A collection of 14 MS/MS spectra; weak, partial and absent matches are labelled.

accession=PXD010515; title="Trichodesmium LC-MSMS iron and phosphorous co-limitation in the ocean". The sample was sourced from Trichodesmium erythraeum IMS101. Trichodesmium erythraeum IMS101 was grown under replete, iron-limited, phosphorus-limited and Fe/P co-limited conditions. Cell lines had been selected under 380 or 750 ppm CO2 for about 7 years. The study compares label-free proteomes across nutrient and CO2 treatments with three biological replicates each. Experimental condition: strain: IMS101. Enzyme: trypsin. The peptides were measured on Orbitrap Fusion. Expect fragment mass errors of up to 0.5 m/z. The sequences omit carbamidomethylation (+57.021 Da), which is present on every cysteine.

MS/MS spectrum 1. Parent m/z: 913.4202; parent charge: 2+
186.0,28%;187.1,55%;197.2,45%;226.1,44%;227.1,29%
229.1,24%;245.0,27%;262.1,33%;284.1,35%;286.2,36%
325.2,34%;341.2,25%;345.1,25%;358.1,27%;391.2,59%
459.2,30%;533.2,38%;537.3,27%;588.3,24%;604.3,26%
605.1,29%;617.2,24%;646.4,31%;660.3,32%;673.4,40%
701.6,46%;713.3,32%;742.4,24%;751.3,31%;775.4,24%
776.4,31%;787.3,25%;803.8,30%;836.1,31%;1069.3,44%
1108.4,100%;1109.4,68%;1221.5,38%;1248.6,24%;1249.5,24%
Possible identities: {"DVFNELPMEFAAEADK": "90%"}
Explained intensity: 39% | Bonds covered: 6 of 15 | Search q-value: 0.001
Annotation: 187.1 a2 | 245.0 y2-NH3 | 262.1 y2 | 345.1 b3-NH3 | 459.2 b4-NH3 | 533.2 y5 | 588.3 b5-NH3 | 604.3 y6 | 605.1 b5 | 751.3 y7 | 787.3 a7 | 1108.4 y10 | 1109.4 y10 M+1 | 1221.5 y11

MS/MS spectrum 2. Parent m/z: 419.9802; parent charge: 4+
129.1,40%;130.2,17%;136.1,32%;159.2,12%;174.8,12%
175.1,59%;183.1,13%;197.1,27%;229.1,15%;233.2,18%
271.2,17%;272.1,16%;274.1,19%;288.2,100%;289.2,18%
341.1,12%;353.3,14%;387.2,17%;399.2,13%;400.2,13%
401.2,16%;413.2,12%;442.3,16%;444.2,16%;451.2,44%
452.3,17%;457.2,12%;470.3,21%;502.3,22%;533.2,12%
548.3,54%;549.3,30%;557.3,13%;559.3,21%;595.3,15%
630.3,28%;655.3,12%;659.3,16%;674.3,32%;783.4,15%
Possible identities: unknown

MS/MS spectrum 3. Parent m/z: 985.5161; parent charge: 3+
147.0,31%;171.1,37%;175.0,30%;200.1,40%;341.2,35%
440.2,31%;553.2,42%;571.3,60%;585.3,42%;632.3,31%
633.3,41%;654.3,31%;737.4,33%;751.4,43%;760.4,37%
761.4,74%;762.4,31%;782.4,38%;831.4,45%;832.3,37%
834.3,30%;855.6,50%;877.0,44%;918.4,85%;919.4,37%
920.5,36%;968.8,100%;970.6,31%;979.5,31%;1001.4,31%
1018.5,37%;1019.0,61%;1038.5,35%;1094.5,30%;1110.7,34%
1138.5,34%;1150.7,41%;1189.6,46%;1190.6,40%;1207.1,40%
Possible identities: unassigned

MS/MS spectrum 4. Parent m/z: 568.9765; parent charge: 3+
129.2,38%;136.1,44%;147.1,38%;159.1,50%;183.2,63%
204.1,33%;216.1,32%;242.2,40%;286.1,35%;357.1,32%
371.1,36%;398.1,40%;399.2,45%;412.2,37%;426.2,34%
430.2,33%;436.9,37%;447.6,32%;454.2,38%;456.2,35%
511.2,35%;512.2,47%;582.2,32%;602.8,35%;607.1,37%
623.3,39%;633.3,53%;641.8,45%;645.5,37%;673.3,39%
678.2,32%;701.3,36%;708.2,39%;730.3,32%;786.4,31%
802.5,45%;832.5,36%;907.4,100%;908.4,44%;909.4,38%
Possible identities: none found

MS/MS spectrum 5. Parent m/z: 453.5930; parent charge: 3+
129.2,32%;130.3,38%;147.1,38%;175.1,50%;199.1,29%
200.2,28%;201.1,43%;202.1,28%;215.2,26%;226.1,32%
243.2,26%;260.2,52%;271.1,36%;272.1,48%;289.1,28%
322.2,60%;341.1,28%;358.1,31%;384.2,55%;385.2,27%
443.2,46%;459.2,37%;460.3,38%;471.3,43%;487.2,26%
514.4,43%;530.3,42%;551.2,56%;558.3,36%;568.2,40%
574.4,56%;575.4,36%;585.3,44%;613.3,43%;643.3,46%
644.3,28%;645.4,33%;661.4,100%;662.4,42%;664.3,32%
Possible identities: {"NKDINLSNSLLK": "99%"}
Explained intensity: 33% | Bonds covered: 9 of 11 | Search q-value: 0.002
Annotation: 147.1 y1 | 215.2 a2 | 243.2 b2 | 260.2 y2 | 341.1 b3-NH3 | 358.1 b3 | 460.3 y4 | 471.3 b4 | 574.4 y5 | 585.3 b5 | 661.4 y6 | 662.4 y6 M+1

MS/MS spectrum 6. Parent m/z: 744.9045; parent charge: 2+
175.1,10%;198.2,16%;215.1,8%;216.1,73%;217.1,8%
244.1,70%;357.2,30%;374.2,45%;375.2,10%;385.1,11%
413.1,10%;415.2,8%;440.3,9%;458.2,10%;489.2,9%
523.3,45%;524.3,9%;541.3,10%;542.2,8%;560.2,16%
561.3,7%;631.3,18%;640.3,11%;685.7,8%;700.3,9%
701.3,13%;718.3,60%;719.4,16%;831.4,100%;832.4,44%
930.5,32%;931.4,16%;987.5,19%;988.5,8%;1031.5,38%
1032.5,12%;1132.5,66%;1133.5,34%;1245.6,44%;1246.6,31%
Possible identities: unknown

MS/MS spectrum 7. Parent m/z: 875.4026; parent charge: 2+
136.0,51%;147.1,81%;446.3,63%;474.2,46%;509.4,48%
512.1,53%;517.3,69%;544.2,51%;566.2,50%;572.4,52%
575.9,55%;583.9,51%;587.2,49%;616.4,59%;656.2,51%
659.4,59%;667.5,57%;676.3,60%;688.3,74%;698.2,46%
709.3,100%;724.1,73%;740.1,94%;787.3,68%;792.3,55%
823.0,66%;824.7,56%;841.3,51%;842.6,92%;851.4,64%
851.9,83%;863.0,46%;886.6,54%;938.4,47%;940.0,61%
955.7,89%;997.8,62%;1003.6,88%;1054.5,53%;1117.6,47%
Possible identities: unknown

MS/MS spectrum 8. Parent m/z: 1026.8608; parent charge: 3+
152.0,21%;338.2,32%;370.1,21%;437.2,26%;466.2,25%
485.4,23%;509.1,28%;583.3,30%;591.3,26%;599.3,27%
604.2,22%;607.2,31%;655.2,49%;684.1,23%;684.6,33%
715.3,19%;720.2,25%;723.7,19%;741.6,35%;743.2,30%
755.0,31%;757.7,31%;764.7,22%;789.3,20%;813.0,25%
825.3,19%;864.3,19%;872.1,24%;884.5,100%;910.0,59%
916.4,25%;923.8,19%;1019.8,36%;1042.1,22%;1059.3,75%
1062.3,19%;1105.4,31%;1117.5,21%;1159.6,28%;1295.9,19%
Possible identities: unknown

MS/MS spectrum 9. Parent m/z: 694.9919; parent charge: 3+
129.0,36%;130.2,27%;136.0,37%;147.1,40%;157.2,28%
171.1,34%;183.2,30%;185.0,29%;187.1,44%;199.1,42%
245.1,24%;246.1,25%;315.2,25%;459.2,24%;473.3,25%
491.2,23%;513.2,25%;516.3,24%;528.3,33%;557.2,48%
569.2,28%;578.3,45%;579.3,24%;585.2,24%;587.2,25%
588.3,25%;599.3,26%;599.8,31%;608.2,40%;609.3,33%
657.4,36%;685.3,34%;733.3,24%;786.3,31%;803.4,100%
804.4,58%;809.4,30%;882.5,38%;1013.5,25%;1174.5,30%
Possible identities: {"GEFTGTYITAVTATS(+79.97)NEIK": "25%", "GEFTGTYITAVTAT(+79.97)SNEIK": "15%", "anything else": "60%"}
Annotation, assuming the first: 129.0 y1-H2O | 136.0 imm. Y | 147.1 y1 | 187.1 b2 | 557.2 y10++ | 608.2 y11++ | 1013.5 y18++

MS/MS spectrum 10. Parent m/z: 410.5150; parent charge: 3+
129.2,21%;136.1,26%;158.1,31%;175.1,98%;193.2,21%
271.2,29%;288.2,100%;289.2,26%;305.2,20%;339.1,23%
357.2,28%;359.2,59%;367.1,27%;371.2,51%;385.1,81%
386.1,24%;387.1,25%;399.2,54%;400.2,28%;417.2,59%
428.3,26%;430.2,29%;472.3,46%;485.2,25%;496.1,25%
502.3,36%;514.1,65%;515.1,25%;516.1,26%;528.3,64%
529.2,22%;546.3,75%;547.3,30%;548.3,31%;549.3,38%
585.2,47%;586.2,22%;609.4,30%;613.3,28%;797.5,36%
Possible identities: none found

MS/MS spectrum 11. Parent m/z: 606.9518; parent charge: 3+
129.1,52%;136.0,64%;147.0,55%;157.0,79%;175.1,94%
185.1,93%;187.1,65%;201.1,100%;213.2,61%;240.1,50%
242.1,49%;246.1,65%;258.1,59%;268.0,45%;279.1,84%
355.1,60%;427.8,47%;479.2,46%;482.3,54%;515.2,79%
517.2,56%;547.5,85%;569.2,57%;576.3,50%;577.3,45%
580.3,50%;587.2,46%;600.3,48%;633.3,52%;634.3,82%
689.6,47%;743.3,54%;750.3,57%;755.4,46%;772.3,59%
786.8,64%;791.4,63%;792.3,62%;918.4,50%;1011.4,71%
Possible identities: no confident match

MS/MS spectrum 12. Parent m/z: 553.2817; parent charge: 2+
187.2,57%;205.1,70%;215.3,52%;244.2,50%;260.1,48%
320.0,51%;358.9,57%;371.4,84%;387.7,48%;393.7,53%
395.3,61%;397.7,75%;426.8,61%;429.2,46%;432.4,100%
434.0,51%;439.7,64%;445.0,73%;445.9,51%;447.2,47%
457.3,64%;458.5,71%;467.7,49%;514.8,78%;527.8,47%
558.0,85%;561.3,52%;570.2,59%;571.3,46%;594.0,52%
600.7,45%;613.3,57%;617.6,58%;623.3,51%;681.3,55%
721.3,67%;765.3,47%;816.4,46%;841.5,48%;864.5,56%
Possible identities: no reliable match

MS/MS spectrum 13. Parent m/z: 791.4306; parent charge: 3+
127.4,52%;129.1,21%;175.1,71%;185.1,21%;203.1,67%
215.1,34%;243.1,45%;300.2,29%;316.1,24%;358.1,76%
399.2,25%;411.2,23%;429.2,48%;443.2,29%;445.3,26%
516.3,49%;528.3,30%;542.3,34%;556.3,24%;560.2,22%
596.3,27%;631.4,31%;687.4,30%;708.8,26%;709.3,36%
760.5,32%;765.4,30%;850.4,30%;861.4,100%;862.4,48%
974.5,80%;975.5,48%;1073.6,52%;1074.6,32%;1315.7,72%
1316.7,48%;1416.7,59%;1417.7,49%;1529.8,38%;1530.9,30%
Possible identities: no confident match

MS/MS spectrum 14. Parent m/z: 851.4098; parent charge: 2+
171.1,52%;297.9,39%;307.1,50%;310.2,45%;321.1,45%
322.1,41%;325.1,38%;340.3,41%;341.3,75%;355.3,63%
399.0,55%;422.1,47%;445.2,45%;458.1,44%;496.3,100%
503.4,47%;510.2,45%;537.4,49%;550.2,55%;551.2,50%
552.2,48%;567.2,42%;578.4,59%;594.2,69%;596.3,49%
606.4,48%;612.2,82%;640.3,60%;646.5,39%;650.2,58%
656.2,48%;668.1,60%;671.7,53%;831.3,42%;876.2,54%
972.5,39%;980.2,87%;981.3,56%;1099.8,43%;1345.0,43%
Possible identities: no reliable match